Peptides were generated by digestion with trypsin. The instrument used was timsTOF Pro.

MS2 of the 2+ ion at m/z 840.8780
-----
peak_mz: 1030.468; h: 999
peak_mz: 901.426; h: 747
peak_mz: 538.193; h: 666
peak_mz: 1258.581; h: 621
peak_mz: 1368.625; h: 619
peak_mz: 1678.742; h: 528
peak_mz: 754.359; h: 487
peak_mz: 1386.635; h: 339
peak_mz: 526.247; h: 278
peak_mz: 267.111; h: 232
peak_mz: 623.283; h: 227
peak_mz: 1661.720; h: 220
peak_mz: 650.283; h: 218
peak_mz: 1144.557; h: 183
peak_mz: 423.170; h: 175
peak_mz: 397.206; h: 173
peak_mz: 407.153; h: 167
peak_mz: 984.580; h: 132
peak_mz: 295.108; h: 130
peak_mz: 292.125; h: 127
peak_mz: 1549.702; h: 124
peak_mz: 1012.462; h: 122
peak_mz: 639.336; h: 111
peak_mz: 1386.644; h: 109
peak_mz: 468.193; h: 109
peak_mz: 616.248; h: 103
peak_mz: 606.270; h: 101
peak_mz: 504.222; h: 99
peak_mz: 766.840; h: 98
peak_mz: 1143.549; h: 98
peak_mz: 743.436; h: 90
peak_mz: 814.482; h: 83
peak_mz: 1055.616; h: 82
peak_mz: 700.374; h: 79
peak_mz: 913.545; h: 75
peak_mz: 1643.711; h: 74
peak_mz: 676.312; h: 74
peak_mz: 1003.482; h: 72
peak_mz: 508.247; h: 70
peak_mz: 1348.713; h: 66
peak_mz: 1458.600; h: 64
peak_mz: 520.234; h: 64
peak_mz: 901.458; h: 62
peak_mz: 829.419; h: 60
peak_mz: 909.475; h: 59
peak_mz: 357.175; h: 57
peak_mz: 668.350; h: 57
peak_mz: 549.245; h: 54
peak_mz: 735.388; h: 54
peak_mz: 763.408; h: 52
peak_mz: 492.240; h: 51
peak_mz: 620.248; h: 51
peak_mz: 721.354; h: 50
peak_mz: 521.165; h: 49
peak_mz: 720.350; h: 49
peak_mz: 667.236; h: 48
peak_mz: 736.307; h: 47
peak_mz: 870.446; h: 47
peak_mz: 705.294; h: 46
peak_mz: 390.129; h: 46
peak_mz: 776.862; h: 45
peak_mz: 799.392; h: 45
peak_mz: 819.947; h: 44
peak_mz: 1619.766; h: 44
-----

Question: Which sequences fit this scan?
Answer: MYQDIEFDLESYK (firm, 99%)

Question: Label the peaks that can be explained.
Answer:
- a2, 267.11
- int(YQ), 292.13
- b2, 295.11
- int(QDI), 357.18
- y3, 397.21
- int(YQD), 407.15
- b3, 423.17
- int(YQDI), 520.23
- b4-NH3, 521.17
- y4, 526.25
- b4, 538.19
- y5, 639.34
- y6, 754.36
- y12-NH3++, 766.84
- y7, 901.43
- y8-H2O, 1012.46
- y8, 1030.47
- y9, 1143.55
- y10, 1258.58
- y11-H2O, 1368.63
- y11, 1386.64
- y12, 1549.70

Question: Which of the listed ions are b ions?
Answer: b2, b3 and b4.

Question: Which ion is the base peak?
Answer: The peak at m/z 1030.468 is assigned to y8, which represents the last 8 residues (EFDLESYK), charge 1+.

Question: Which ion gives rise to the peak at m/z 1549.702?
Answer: The peak at m/z 1549.702 belongs to y12, i.e. the last 12 residues (YQDIEFDLESYK), charge 1+.

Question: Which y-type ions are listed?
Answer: y3, y4, y5, y6, y7, y8, y9, y10, y11 and y12.